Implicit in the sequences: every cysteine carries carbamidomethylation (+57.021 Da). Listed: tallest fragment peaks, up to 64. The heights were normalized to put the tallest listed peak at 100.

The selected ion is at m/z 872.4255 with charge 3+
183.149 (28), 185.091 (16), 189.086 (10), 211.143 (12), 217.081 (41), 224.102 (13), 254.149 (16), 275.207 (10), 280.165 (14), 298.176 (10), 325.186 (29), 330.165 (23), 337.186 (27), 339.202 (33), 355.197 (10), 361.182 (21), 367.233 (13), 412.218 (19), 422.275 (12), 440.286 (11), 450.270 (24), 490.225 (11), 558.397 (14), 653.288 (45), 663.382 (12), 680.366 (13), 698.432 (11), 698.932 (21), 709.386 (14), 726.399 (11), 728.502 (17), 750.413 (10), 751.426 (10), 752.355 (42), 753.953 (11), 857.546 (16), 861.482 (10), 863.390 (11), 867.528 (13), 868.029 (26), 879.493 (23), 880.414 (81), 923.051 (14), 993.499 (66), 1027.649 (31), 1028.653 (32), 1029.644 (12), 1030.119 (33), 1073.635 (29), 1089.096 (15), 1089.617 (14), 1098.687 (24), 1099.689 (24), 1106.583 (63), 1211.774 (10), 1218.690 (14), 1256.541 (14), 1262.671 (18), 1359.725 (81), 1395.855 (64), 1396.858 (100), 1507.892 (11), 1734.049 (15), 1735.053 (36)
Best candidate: SEIFSTFSDNQPGVLIQVYEGER
Match probability: 99%
Calculated monoisotopic mass: 2614.2551 Da | Backbone bonds with an ion: 11 of 22 | From protein: Heat shock protein 70-like protein (CTHT_0007430, G0RYP6) | Location: 424-446 | Protein's organism: Chaetomium thermophilum | Order not shown by the fragments: S1-E2, F4-Q11, G13-V14, G21-R23
Annotation: a2 at 189.086, b2 at 217.081, int PGV at 254.149, b3 at 330.165, y3 at 361.182, int PGVL at 367.233, y4 at 490.225, y5 at 653.288, y12^2+ at 680.366, y6 at 752.355, y7-17 at 863.390, y7 at 880.414, y8 at 993.499, y9 at 1106.583, b11 at 1256.541, y11 at 1262.671, y12 at 1359.725
Likely interfering peptide: LGPSISPVQPIQPSLAGLEGIGILKK [z=3] - y2 at 275.207, b4 at 355.197, y5 at 558.397, y7 at 728.502, y8 at 857.546, b9 at 879.493, y10 at 1027.649, y11 at 1098.687, y12 at 1211.774, y14 at 1395.855, y17 at 1734.049

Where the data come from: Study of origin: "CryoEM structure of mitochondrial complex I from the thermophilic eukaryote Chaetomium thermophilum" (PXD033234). organism=Thermochaetoides thermophila. Sample details: material: purified mitochondrial complex I. Proteins were subjected to digestion with trypsin. How were the spectra acquired? On Orbitrap Fusion Lumos, using HCD.